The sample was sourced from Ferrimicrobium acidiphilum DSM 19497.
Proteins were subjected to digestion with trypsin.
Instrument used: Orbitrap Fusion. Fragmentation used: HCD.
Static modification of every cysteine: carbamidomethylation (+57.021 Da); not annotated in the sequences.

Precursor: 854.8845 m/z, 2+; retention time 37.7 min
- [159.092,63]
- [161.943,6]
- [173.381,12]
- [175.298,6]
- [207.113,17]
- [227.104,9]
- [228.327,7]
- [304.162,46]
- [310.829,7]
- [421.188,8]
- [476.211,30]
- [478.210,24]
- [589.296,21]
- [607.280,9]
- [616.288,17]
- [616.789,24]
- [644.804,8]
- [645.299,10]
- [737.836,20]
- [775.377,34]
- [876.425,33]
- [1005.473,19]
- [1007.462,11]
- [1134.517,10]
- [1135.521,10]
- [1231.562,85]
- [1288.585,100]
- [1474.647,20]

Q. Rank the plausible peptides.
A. AYWGPEETWLGDER
Estimated probability: 0.99
Alternatives: none

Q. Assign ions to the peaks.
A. 304.16 = y2 | 476.21 = y4 | 589.30 = y5 | 775.38 = y6 | 876.43 = y7 | 1005.47 = y8 | 1134.52 = y9 | 1231.56 = y10 | 616.29 = y10^2 | 1288.59 = y11 | 644.80 = y11^2 | 737.84 = y12^2 | 421.19 = b3 | 478.21 = b4 | 607.28 = y10-18^2 | 207.11 = a2 | 227.10 = int PE | 159.09 = imm. W | 616.79 = y10^2 13C | 1135.52 = y9 13C

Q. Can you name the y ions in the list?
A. y2, y4, y5, y6, y7, y8, y9, y10, y11 and y12.

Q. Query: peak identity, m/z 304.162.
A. m/z 304.162 is labelled y2, which refers to the last 2 residues (ER), charge 1+.